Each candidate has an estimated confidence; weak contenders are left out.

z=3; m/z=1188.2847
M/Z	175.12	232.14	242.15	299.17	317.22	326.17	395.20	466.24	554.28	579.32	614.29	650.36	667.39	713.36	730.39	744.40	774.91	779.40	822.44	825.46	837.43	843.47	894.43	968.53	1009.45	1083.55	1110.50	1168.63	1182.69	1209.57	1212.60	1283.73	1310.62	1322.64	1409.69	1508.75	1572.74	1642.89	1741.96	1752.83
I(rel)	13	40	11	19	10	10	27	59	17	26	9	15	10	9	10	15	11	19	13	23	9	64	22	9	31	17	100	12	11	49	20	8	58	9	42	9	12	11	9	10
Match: IQGIGAGFVPEVLDTSLIDEVVTVTDDEAIAYGR
Match confidence: high, 90%
Modifications: none
Monoisotopic mass: 3561.8090 Da
Bond coverage: 20 of 33
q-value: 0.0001
Precursor neutral mass: 3561.832 Da
Residues whose order the peaks leave open: I1-Q2, I4-F8, P10-V12, L13-I18, D19-E20
Annotation:
175.12 y(1)
232.14 y(2)
242.15 b(2)
299.17 b(3)
326.17 internal VPE
395.20 y(3)
466.24 y(4)
554.28 internal PEVLD
579.32 y(5)
650.36 y(6)
744.40 b(8)
779.40 y(7)
825.46 b(9)-H2O
843.47 b(9)
894.43 y(8)
1009.45 y(9)
1110.50 y(10)
1168.63 b(12)
1209.57 y(11)
1310.62 y(12)
1409.69 y(13)
1508.75 y(14)
1752.83 y(16)

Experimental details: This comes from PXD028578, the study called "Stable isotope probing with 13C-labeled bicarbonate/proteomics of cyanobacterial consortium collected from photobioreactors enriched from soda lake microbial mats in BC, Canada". Conditions of this sample: organism: cyanobacterial consortium (Candidatus Phormidium alkaliphilum with heterotrophic bacteria); material: cell pellet; treatment: 13C-bicarbonate (2% 13C); setting: stirred photobioreactor, 16:8 h light:dark. enzyme=trypsin. The instrument in this experiment was Q Exactive; ions were fragmented by HCD.